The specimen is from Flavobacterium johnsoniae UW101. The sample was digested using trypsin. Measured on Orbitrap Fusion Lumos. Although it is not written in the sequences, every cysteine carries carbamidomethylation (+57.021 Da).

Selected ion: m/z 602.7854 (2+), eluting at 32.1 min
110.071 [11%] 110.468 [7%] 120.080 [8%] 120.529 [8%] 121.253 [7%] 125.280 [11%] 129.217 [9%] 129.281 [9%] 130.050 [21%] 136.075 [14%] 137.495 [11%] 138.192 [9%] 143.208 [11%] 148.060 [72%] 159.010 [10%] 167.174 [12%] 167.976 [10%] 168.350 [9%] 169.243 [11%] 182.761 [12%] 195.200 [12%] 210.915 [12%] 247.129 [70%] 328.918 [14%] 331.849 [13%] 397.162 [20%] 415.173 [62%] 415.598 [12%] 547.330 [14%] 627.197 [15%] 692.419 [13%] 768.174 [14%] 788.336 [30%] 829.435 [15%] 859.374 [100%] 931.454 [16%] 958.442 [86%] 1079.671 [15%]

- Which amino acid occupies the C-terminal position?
  Glutamate, symbol E.

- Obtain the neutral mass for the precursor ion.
  Mass (neutral) 1203.556 Da, computed as (m/z − 1.00728) × 2.

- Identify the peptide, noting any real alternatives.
  NYHPFEAVVE
Estimated probability: 99%

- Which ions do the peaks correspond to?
    148.060 y1
  247.129 y2
  415.173 b3
  788.336 b6
  859.374 b7
  958.442 b8
  130.050 y1-H2O
  397.162 b3-H2O
  110.071 imm. H
  120.080 imm. F
  136.075 imm. Y

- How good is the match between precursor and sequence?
  The m/z calculates to 602.7853, so the error is +0.2 ppm.

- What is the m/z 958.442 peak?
  The peak at m/z 958.442 comes from b8, that is, the first 8 residues (NYHPFEAV), charge 1+.

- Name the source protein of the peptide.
  Uncharacterized protein (Fjoh_2059, A5FI83), residues 1255 to 1264.